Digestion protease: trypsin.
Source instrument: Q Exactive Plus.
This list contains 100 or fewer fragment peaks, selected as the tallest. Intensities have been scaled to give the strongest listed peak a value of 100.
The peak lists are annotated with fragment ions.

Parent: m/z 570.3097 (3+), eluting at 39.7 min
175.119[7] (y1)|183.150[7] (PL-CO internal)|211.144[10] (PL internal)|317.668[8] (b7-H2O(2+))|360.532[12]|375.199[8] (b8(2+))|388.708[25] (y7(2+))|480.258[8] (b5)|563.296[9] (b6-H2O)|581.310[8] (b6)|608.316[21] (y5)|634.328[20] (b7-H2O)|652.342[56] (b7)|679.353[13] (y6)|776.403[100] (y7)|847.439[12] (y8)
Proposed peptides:
1. HTLAGTAPLAPAQYAAR	99%
PTMs: none | Formula: C76H121N23O22 | Calculated monoisotopic mass: 1707.9057 Da | Mass error: +0.9 ppm | Intensity explained: 96% | Bonds covered: 9 of 16 | Neutral mass: 1707.907 Da | Residues the ladder does not order: H1-G5, Q13-A16